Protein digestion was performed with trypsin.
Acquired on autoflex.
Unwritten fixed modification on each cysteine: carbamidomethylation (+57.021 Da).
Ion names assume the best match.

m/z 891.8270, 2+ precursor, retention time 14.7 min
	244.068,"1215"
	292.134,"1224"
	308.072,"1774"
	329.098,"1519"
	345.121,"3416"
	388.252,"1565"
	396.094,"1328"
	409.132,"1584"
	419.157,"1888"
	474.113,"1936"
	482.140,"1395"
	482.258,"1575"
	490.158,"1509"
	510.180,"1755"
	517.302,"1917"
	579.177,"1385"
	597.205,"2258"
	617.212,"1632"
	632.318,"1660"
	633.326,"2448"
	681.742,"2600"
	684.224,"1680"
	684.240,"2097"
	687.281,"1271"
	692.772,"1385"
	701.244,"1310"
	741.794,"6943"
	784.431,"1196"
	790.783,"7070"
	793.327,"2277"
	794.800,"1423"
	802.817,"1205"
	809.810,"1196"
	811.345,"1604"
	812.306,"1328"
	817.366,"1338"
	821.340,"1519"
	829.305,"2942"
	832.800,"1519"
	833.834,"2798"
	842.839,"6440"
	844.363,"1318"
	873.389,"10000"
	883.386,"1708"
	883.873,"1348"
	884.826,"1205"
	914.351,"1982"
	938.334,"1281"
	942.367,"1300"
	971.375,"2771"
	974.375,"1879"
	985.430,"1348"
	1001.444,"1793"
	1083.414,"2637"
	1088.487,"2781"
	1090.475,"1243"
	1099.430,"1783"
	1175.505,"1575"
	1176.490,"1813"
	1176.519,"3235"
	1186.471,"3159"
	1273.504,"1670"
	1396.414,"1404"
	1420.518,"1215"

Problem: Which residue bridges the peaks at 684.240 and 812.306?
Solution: Gap 128.066: glutamine (Q), residue mass 128.059.

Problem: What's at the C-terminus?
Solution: Lysine [K].

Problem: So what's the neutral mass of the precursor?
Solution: Computed: 1781.639 Da. Method: (m/z − 1.00728) × 2.

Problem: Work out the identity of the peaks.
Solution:
| m/z | ion |
|---|---|
| 388.252 | y3 |
| 517.302 | y4 |
| 632.318 | y5 |
| 914.351 | y7 |
| 971.375 | y8 |
| 1099.430 | y9 |
| 1186.471 | y10 |
| 1273.504 | y11 |
| 1420.518 | y12 |
| 790.783 | y13++ |
| 597.205 | b5 |
| 684.240 | b6 |
| 812.306 | b7 |
| 873.389 | y8-H3PO4 |
| 1001.444 | y9-H3PO4 |
| 1088.487 | y10-H3PO4 |
| 1175.505 | y11-H3PO4 |
| 741.794 | y13-H3PO4++ |
| 832.800 | y14-NH3++ |
| 345.121 | b3-H2O |
| 938.334 | b9-H3PO4 |
| 842.839 | p-H3PO4++ |
| 482.140 | CM[Oxidation]SS internal |

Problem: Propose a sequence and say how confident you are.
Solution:
1. TTCM[Oxidation]SSQGS[Phospho]DDEQIK | very high

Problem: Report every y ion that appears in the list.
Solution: y3, y4, y5, y7, y8, y9, y10, y11, y12 and y13.

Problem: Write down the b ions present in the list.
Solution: b5, b6 and b7.